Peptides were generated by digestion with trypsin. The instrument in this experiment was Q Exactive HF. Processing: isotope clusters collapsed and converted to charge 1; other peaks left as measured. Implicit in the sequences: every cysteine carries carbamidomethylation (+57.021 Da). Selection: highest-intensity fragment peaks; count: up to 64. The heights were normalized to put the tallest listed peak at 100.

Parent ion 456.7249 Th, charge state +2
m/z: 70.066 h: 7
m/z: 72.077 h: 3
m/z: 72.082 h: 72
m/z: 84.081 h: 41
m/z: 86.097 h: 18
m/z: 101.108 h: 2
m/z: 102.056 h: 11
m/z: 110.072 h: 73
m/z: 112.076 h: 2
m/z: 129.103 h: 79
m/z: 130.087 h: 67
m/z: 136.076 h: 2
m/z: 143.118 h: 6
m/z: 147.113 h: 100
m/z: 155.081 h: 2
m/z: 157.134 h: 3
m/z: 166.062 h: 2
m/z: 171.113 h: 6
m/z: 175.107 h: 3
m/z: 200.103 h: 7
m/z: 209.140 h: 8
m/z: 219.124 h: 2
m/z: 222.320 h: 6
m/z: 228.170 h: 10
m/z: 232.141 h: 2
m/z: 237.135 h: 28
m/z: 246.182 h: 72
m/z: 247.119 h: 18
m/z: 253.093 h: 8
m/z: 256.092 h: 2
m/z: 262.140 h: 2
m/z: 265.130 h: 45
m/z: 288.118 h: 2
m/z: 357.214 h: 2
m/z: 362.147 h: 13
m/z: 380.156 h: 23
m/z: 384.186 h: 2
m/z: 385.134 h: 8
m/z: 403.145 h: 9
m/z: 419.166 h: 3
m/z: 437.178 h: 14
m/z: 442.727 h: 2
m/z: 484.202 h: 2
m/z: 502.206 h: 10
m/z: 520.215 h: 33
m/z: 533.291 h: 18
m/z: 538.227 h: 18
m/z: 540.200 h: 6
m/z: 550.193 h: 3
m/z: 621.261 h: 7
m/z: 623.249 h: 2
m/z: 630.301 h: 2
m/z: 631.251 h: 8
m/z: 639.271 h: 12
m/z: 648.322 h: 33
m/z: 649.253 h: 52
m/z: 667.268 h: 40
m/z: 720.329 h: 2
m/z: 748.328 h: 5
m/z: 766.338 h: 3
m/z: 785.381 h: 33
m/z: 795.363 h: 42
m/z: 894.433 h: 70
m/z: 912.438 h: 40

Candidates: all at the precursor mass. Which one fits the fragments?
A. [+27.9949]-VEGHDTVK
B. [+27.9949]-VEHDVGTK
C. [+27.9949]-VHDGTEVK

Final answer: C, [+27.9949]-VHDGTEVK. b and y ions that find a matching peak: 5 for A, 3 for B and 11 for C.

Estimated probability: 0.90
Annotated peaks:
  72.082 Imm-V
  84.081 Imm-K-NH3
  101.108 Imm-K
  102.056 Imm-E
  110.072 Imm-H
  129.103 y1-H2O
  130.087 y1-NH3
  147.113 y1
  228.170 y2-H2O
  237.135 a2
  246.182 y2
  247.119 b2-H2O
  253.093 internal HD
  265.130 b2
  288.118 internal GTE
  357.214 y3-H2O
  362.147 b3-H2O
  380.156 b3
  384.186 y7-H2O++
  403.145 internal DGTE
  419.166 b4-H2O
  437.178 b4
  520.215 b5-H2O
  533.291 y5
  538.227 b5
  639.271 a6
  648.322 y6
  649.253 b6-H2O
  667.268 b6
  748.328 b7-H2O
  766.338 b7
  785.381 y7
  912.438 p